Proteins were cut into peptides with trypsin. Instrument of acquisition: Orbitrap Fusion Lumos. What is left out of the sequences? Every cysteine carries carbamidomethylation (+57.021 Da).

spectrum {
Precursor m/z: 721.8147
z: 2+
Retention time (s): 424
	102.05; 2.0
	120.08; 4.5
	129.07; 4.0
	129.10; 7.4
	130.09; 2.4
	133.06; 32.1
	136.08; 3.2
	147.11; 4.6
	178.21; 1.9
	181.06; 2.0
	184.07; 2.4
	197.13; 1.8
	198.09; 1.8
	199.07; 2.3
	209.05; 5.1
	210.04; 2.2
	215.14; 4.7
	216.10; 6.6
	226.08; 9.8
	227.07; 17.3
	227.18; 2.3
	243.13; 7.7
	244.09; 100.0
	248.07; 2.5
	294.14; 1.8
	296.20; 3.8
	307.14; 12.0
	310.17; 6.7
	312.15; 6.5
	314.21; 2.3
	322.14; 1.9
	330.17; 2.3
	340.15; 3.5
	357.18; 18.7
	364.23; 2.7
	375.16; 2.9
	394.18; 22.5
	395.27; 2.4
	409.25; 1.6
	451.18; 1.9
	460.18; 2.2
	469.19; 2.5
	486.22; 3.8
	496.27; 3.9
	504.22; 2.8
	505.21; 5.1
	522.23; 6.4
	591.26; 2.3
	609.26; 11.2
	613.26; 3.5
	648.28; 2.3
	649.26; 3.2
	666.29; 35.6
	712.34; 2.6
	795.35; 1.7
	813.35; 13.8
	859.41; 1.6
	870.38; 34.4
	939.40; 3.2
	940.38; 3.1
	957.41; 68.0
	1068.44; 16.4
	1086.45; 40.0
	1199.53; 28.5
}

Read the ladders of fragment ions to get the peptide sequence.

Taking the precursor at m/z 721.8147 with its charge of 2+, we get a neutral mass of 1441.615 Da.

Series: y; read from: C-terminus; start: water plus a proton (19.018):
y1 147.11: +128.09 = K
y2 307.14: +160.03 = C(+57.02)
y3 394.18: +87.04 = S
y4 522.23: +128.05 = Q
y5 609.26: +87.03 = S
y6 666.29: +57.03 = G
y7 813.35: +147.06 = F
y8 870.38: +57.03 = G
y9 957.41: +87.03 = S
y10 1086.45: +129.04 = E
y11 1199.53: +113.08 = L/I
From the last y ion up to MH+: 243.09 = a gap that may be D + Q, or E + N, or G + W (this step gives no order)

The b ions, taken from the N-terminus, build up from a proton (1.007):
b2 244.09: +243.08 = a gap that may be D + Q, or E + N, or G + W (this step gives no order)
b3 357.18: +113.09 = L/I
b4 486.22: +129.04 = E

The steps fix <gap 243.08>LESGFGSQSCK, where a mass stands for residues that they leave open. I and L are not distinguished.

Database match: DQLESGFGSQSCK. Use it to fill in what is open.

DQ accounts for the 243.08 gap (calc. 243.086).
The peptide's calculated mass is 1441.614 Da.

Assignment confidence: 99%
Labelled peaks: 102.05 (imm E), 120.08 (imm F), 129.10 (y1-H2O), 130.09 (y1-NH3), 147.11 (y1), 215.14 (int(LE-CO)), 216.10 (a2), 226.08 (b2-H2O), 227.07 (b2-NH3), 243.13 (int(LE)), 244.09 (b2), 248.07 (int(SC)), 307.14 (y2), 312.15 (int(LES-H2O)), 330.17 (int(LES)), 340.15 (b3-NH3), 357.18 (b3), 394.18 (y3), 469.19 (b4-NH3), 486.22 (b4), 504.22 (y4-H2O), 522.23 (y4), 591.26 (y5-H2O), 609.26 (y5), 648.28 (y6-H2O), 649.26 (y6-NH3), 666.29 (y6), 795.35 (y7-H2O), 813.35 (y7), 870.38 (y8), 939.40 (y9-H2O), 940.38 (y9-NH3), 957.41 (y9), 1068.44 (y10-H2O), 1086.45 (y10), 1199.53 (y11)